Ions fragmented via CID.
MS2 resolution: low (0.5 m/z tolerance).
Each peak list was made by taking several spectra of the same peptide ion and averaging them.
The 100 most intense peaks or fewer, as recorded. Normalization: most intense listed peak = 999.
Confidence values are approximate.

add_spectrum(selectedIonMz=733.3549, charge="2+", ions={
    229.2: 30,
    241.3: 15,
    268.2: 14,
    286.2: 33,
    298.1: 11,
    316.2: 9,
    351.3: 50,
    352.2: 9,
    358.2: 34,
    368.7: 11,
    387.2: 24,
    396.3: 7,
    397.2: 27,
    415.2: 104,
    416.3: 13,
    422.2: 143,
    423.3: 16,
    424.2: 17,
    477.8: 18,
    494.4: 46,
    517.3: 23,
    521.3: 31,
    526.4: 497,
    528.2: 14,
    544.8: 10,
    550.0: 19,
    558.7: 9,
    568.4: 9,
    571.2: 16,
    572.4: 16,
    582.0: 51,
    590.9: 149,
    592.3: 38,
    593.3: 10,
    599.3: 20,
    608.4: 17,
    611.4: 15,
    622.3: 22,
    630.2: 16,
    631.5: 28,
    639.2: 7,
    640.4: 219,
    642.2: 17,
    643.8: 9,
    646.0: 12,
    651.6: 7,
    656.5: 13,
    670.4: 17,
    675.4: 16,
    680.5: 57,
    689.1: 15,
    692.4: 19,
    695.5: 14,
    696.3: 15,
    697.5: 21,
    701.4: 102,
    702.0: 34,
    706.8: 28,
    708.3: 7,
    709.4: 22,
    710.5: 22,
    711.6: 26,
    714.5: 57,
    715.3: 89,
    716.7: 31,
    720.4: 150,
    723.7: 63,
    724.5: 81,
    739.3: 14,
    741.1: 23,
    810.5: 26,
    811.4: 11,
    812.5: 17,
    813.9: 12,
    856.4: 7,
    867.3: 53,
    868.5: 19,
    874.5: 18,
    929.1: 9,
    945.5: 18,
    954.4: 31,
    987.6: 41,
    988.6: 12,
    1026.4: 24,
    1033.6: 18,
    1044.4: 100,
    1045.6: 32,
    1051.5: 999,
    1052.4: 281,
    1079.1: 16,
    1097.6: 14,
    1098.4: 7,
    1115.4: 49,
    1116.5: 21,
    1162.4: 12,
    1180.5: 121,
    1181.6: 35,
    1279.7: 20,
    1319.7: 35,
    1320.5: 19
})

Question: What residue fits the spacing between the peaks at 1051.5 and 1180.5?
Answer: The step is 129.0; glutamate (E) has residue mass 129.0 and matches it.

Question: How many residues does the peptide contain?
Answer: Its length is 15 residues.

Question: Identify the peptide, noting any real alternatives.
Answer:
* SVVEPSGAM(+15.99)AVAGM(+15.99)K 99%

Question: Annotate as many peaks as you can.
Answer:
  351.3 y3
  422.2 y4
  521.3 y5
  592.3 y6
  810.5 y8
  867.3 y9
  954.4 y10
  1051.5 y11
  526.4 y11²⁺
  1180.5 y12
  590.9 y12²⁺
  1279.7 y13
  640.4 y13²⁺
  286.2 b3
  415.2 b4
  1044.4 b11
  1115.4 b12
  1319.7 b14
  397.2 b4-H2O
  494.4 b5-H2O
  709.4 b8-H2O
  1026.4 b11-H2O
  387.2 a4
  724.5 p-H2O²⁺
  352.2 y3 iso1
  416.3 b4 iso1
  423.3 y4 iso1
  593.3 y6 iso1
  811.4 y8 iso1
  1045.6 b11 iso1
  1052.4 y11 iso1
  1116.5 b12 iso1
  1181.6 y12 iso1
  1320.5 b14 iso1

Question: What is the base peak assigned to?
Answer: m/z 1051.5 is labelled y11, which refers to the last 11 residues (PSGAMAVAGMK), charge 1+.

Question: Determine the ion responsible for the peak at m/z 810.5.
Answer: m/z 810.5 is due to y8, that is, the last 8 residues (AMAVAGMK), charge 1+.

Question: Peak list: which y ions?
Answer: y3, y4, y5, y6, y8, y9, y10, y11, y12 and y13.